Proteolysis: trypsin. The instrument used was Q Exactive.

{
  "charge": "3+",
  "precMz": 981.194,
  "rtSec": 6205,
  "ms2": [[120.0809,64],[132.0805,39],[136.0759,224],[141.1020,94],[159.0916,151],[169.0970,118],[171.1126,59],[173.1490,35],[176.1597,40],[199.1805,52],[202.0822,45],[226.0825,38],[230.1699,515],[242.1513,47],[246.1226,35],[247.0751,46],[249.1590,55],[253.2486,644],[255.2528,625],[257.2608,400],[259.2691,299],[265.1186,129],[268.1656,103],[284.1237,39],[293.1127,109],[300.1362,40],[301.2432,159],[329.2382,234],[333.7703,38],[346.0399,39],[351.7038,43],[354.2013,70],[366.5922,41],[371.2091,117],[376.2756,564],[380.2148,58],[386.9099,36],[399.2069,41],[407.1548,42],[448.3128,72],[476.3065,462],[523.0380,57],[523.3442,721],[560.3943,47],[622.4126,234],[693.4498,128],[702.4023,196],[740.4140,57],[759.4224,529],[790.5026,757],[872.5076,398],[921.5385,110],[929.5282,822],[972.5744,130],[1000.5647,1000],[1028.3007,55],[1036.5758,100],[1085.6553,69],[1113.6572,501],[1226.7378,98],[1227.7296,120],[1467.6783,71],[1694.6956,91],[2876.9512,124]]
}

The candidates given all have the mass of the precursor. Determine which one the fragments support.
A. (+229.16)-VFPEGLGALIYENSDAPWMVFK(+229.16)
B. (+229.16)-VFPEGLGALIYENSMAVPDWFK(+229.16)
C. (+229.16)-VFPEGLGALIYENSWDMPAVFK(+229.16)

The answer is C.

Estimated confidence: high
Peaks accounted for: 376.2756 y1+ | 523.3442 y2+ | 622.4126 y3+ | 693.4498 y4+ | 790.5026 y5+ | 921.5385 y6+ | 1036.5758 y7+ | 329.2382 b1+ | 476.3065 b2+ | 702.4023 b4+ | 759.4224 b5+ | 872.5076 b6+ | 929.5282 b7+ | 1000.5647 b8+ | 1113.6572 b9+ | 1226.7378 b10+ | 301.2432 a1+ | 448.3128 a2+ | 972.5744 a8+ | 1085.6553 a9+ | 141.1020 PA-CO internal | 169.0970 PA internal | 171.1126 GL internal | 202.0822 NS internal | 242.1513 LGA internal | 247.0751 DM internal | 265.1186 YE-CO internal | 268.1656 PAV internal | 284.1237 PEG internal | 293.1127 YE internal | 300.1362 MPA internal | 399.2069 MPAV internal | 407.1548 YEN internal | 120.0809 imm(F) | 136.0759 imm(Y) | 159.0916 imm(W) | 230.1699 intact tag